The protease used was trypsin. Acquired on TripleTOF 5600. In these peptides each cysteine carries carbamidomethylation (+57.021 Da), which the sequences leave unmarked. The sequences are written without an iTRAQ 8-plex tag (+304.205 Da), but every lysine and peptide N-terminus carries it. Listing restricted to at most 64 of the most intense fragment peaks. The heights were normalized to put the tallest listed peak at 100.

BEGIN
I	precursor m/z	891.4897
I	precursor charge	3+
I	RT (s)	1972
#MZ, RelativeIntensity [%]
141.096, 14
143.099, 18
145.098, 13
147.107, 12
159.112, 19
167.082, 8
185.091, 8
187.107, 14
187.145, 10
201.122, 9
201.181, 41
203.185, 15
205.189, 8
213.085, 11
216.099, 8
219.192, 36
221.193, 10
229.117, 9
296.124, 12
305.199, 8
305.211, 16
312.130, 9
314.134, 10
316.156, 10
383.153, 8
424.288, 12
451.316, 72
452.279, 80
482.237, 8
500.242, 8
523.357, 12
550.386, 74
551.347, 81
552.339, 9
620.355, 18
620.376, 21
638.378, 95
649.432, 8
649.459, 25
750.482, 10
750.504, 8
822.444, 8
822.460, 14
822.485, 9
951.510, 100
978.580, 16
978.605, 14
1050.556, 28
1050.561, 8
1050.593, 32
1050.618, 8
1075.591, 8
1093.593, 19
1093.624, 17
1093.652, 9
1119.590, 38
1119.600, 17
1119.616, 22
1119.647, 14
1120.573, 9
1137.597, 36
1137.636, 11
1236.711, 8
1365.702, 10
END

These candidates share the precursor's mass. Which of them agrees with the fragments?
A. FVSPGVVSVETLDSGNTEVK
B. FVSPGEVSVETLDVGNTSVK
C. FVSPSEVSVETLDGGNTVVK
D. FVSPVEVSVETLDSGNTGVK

Chosen: C (FVSPSEVSVETLDGGNTVVK).

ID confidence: 0.99
Peak labels: VS-CO internal at 159.11, SP-H2O internal at 167.08, SP internal at 185.09, VS internal at 187.11, TV internal at 201.12, NT internal at 216.10, EV internal at 229.12, PSE-H2O internal at 296.12, whole tag at 305.21, PSE internal at 314.13, a1 at 424.29, y1 at 451.32, b1 at 452.28, a2 at 523.36, y2 at 550.39, b2 at 551.35, b3-H2O at 620.38, b3 at 638.38, y3 at 649.46, y4 at 750.50, b5 at 822.46, b6 at 951.51, y7 at 978.58, b7 at 1050.59, y8-H2O at 1075.59, y8 at 1093.62, b8-H2O at 1119.60, b8 at 1137.60, b10 at 1365.70